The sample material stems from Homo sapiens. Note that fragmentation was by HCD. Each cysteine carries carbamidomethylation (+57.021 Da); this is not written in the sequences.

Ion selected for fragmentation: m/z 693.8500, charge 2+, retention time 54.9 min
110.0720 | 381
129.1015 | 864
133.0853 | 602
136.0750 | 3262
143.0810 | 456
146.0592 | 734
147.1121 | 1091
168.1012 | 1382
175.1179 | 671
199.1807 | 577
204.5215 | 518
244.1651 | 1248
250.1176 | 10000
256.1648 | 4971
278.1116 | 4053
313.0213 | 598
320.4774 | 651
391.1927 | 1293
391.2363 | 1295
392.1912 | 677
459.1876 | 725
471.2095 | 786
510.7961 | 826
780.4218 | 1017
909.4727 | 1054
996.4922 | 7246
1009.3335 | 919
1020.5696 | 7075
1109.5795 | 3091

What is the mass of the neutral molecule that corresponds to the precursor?
A neutral mass of 1385.685 Da follows from (m/z − 1.00728) × 2.

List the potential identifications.
NYISEFEIFPK (confidence 0.99)

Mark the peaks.
250.1176: a2
996.4922: y8
278.1116: b2
136.0750: imm. Y
1109.5795: y9
391.2363: y3
391.1927: b3
244.1651: y2
147.1121: y1
909.4727: y7
780.4218: y6
129.1015: y1-H2O